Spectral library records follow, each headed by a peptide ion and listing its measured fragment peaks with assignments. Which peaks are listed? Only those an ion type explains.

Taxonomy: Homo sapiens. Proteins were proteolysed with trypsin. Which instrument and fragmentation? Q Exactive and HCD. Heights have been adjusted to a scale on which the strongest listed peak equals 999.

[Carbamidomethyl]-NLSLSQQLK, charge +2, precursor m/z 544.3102
<pre>
• 101.071 — 207 = Imm-Q,
• 129.102 — 917 = y1-H2O,
• 130.087 — 146 = y1-NH3,
• 144.077 — 502 = a1,
• 147.113 — 231 = y1,
• 172.072 — 394 = b1,
• 257.161 — 999 = a2,
• 260.197 — 101 = y2,
• 268.129 — 118 = b2-NH3,
• 285.156 — 168 = b2,
• 344.156 — 120 = int(SQQ),
• 355.162 — 88 = b3-NH3,
• 370.246 — 48 = y3-H2O,
• 371.228 — 71 = y3-NH3,
• 388.255 — 77 = y3,
• 457.242 — 50 = int(LSQQ),
• 499.287 — 46 = y4-NH3,
• 516.317 — 56 = y4,
• 603.347 — 298 = y5,
• 716.432 — 181 = y6,
• 803.464 — 773 = y7
</pre>
Confidence in the match: 0.85

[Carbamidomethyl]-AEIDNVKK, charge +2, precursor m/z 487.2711
<pre>
• 101.071 — 999 = a1,
• 101.107 — 28 = Imm-K,
• 102.055 — 109 = Imm-E,
• 129.065 — 32 = b1,
• 129.102 — 694 = y1-H2O,
• 130.086 — 116 = y1-NH3,
• 147.113 — 184 = y1,
• 228.170 — 29 = int(VK),
• 229.117 — 27 = int(ID),
• 230.075 — 67 = int(DN),
• 230.114 — 679 = a2,
• 240.096 — 31 = b2-H2O,
• 257.196 — 41 = y2-H2O,
• 258.108 — 432 = b2,
• 275.208 — 171 = y2,
• 329.146 — 45 = int(DNV),
• 343.162 — 125 = int(IDN),
• 371.192 — 23 = b3,
• 414.235 — 71 = y7-H2O^2+,
• 442.231 — 67 = int(IDNV),
• 600.258 — 29 = b5,
• 603.346 — 184 = y5,
• 699.324 — 15 = b6,
• 716.430 — 511 = y6,
• 827.460 — 45 = y7-H2O,
• 845.471 — 190 = y7
</pre>
Confidence in the match: 0.85

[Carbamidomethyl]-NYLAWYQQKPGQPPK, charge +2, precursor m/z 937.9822
<pre>
• 101.071 — 95 = Imm-Q,
• 129.102 — 228 = y1-H2O,
• 130.086 — 74 = y1-NH3,
• 136.076 — 214 = Imm-Y,
• 144.077 — 136 = a1,
• 147.113 — 116 = y1,
• 157.133 — 20 = int(LA-CO),
• 159.092 — 84 = Imm-W,
• 172.072 — 171 = b1,
• 185.129 — 24 = int(LA),
• 226.155 — 32 = y2-H2O,
• 244.165 — 186 = y2,
• 283.141 — 59 = int(PGQ),
• 292.129 — 29 = int(YQ),
• 307.140 — 639 = a2,
• 318.110 — 65 = b2-NH3,
• 323.208 — 70 = y3-H2O,
• 335.135 — 999 = b2,
• 341.218 — 907 = y3,
• 431.192 — 135 = b3-NH3,
• 448.220 — 406 = b3,
• 502.232 — 22 = b4-NH3,
• 519.257 — 410 = b4,
• 623.353 — 351 = y6,
• 705.332 — 93 = b5,
• 751.443 — 78 = y7,
• 862.471 — 30 = y8-NH3,
• 879.496 — 37 = y8,
• 990.541 — 27 = y9-NH3,
• 1007.555 — 108 = y9,
• 1170.629 — 217 = y10,
• 1356.712 — 155 = y11,
• 1427.749 — 218 = y12
</pre>
Confidence in the match: 0.90

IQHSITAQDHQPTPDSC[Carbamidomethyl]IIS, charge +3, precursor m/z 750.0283
<pre>
• 101.071 — 113 = Imm-Q,
• 110.071 — 576 = Imm-H,
• 133.043 — 658 = Imm-C(cam),
• 201.124 — 104 = y2-H2O,
• 219.134 — 999 = y2,
• 242.150 — 238 = b2,
• 282.110 — 103 = int(PDS-H2O),
• 300.120 — 233 = int(PDS),
• 379.210 — 542 = b3,
• 381.152 — 73 = int(QDH),
• 460.149 — 219 = int(PDSC[Carbamidomethyl]),
• 466.242 — 195 = b4,
• 561.312 — 133 = b5-H2O,
• 579.329 — 120 = b5,
• 630.308 — 92 = b11^2+,
• 630.810 — 123 = b11^2+ iso1,
• 720.348 — 114 = b13-H2O^2+,
• 720.859 — 193 = b13-NH3^2+,
• 729.357 — 480 = b13^2+,
• 729.861 — 518 = b13^2+ iso1,
• 835.394 — 280 = b15^2+,
• 835.892 — 321 = b15^2+ iso1,
• 870.404 — 88 = b16-NH3^2+,
• 878.909 — 200 = b16^2+,
• 949.924 — 127 = b17-H2O^2+,
• 950.421 — 208 = b17-NH3^2+,
• 958.931 — 486 = b17^2+,
• 1015.470 — 306 = b18^2+,
• 1259.630 — 429 = b11,
• 1457.686 — 107 = b13
</pre>
Confidence in the match: 0.99

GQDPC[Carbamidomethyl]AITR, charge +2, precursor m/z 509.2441
<pre>
• 101.071 — 106 = Imm-Q,
• 133.044 — 56 = Imm-C(cam),
• 158.092 — 111 = a2,
• 169.061 — 427 = b2-NH3,
• 175.119 — 257 = y1,
• 186.087 — 490 = b2,
• 259.142 — 40 = y2-NH3,
• 276.167 — 165 = y2,
• 284.088 — 265 = b3-NH3,
• 301.115 — 140 = b3,
• 329.127 — 64 = int(PC[Carbamidomethyl]A),
• 359.190 — 305 = y6^2+,
• 389.252 — 91 = y3,
• 442.214 — 44 = int(PC[Carbamidomethyl]AI),
• 460.288 — 168 = y4,
• 620.318 — 161 = y5,
• 700.338 — 54 = y6-NH3,
• 717.372 — 999 = y6,
• 832.398 — 225 = y7
</pre>
Confidence in the match: 0.99

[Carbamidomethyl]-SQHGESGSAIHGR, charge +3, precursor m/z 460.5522
<pre>
• 101.071 — 57 = Imm-Q,
• 102.055 — 118 = Imm-E,
• 110.071 — 999 = Imm-H,
• 112.087 — 41 = Imm-R-NH3,
• 117.066 — 204 = a1,
• 141.066 — 41 = int(SA-H2O),
• 145.061 — 56 = b1,
• 157.134 — 70 = int(AI-CO),
• 158.093 — 52 = y1-NH3,
• 159.076 — 92 = int(SA),
• 167.093 — 478 = int(HG-CO),
• 175.119 — 204 = y1,
• 185.104 — 154 = y3^2+,
• 185.127 — 49 = int(AI),
• 187.072 — 77 = int(GE),
• 195.088 — 250 = int(HG),
• 215.114 — 37 = y2-NH3,
• 232.140 — 311 = y2,
• 241.645 — 55 = y4^2+,
• 273.119 — 59 = b2,
• 277.165 — 30 = y5^2+,
• 306.119 — 34 = int(HGE-H2O),
• 324.130 — 42 = int(HGE),
• 349.189 — 31 = y7^2+,
• 352.173 — 42 = y3-NH3,
• 369.200 — 442 = y3,
• 392.707 — 28 = y8^2+,
• 393.151 — 37 = b3-NH3,
• 482.283 — 123 = y4,
• 485.736 — 29 = y10^2+,
• 553.319 — 73 = y5,
• 554.263 — 96 = y11^2+,
• 596.243 — 34 = b5,
• 640.352 — 34 = y6,
• 697.372 — 47 = y7,
• 740.295 — 32 = b7,
• 784.404 — 58 = y8,
• 809.317 — 52 = b8-H2O,
• 827.326 — 35 = b8,
• 880.350 — 36 = b9-H2O,
• 898.363 — 46 = b9,
• 970.469 — 65 = y10
</pre>
Confidence in the match: 0.85